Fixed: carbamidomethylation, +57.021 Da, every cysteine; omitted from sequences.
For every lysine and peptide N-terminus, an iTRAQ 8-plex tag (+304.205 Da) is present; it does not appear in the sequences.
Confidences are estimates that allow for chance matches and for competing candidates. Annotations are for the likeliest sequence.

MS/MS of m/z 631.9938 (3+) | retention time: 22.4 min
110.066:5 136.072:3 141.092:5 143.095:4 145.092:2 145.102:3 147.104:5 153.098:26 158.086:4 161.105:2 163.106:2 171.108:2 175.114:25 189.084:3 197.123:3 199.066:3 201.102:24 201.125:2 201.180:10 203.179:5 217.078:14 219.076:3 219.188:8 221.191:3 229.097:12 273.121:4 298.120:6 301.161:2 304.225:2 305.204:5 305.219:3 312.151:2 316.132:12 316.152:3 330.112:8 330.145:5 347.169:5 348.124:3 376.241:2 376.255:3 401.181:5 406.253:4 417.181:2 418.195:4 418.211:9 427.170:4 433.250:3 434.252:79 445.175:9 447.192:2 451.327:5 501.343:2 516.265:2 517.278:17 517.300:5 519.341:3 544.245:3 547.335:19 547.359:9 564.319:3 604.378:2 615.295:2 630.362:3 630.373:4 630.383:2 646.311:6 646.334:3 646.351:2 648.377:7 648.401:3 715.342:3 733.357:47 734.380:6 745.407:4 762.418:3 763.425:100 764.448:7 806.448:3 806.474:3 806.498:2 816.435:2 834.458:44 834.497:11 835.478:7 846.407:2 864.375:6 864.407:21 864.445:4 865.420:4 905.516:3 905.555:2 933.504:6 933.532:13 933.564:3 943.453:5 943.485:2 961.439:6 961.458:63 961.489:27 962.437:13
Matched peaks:
  347.169 y3+
  418.211 y4+
  517.278 y5+
  646.311 y6+
  733.357 y7+
  864.375 y8+
  961.439 y9+
  434.252 b1+
  547.335 b2+
  648.377 b3+
  763.425 b4+
  834.458 b5+
  933.532 b6+
  273.121 y2-NH3+
  330.145 y3-NH3+
  401.181 y4-NH3+
  715.342 y7-H2O+
  630.373 b3-H2O+
  745.407 b4-H2O+
  816.435 b5-H2O+
  406.253 a1+
  519.341 a2+
  316.132 internal-PMS
  316.152 internal-SEV
  330.112 internal-MSE-H2O
  348.124 internal-MSE
  445.175 internal-PMSE
  447.192 internal-MSEV
  544.245 internal-PMSEV
Putative peptide: EITDAVPMSEVAGDR 0.99
Elemental formula: C72[13C]7H132N21[15N]O29S; Monoisotopic mass: 1892.9456 Da; Intensity explained: 49%; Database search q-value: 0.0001; Source protein: NADP-dependent oxidoreductase domain-containing protein (Ahy_B06g081202, A0A444YKI2); Species: Arachis hypogaea

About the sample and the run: Sample organism: Arachis hypogaea. Sample conditions: run type: fraction series; material: shell; extract: high-pH reversed-phase peptide fraction; itraq channels: mixed treatment conditions. Digestion enzyme: trypsin. Data acquired on TripleTOF 5600.